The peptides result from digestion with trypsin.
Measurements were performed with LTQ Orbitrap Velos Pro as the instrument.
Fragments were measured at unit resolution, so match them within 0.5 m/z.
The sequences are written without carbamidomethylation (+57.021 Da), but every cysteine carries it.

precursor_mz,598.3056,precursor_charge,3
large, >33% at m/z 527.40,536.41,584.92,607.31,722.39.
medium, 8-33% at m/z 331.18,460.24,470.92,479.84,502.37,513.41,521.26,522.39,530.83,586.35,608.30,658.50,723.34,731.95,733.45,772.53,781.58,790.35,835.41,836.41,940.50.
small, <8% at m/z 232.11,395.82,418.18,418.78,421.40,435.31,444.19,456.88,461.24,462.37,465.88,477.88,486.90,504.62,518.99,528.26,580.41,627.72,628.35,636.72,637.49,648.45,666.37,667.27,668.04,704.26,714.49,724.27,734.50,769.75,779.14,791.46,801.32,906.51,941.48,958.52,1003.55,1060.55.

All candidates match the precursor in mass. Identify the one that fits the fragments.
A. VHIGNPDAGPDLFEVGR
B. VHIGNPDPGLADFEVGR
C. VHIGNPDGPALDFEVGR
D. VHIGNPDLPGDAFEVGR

C: VHIGNPDGPALDFEVGR. Match counts for b and y ions: 18 for A, 17 for B, 25 for C and 14 for D.

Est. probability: 0.99
Ions assigned: y2 232.11, y3 331.18, b8(2+) 395.82, y7(2+) 418.18, b9(2+) 444.19, y4 460.24, y4 13C 461.24, b10-H2O(2+) 470.92, b10(2+) 479.84, y9(2+) 502.37, b5 521.26, b11-H2O(2+) 527.40, y10(2+) 530.83, b11(2+) 536.41, b12-H2O(2+) 584.92, y5 607.31, y5 13C 608.30, y12(2+) 636.72, b13-H2O(2+) 658.50, b13(2+) 667.27, y6 or y14(2+) 722.39, b14(2+) 731.95, b7 733.45, b7 13C 734.50, b15-H2O(2+) 772.53, b15(2+) 781.58, b8 790.35, b8 13C 791.46, y7 835.41, y7 13C 836.41, y8 906.51, b10-H2O 940.50, b10 958.52, y9 1003.55, y10 1060.55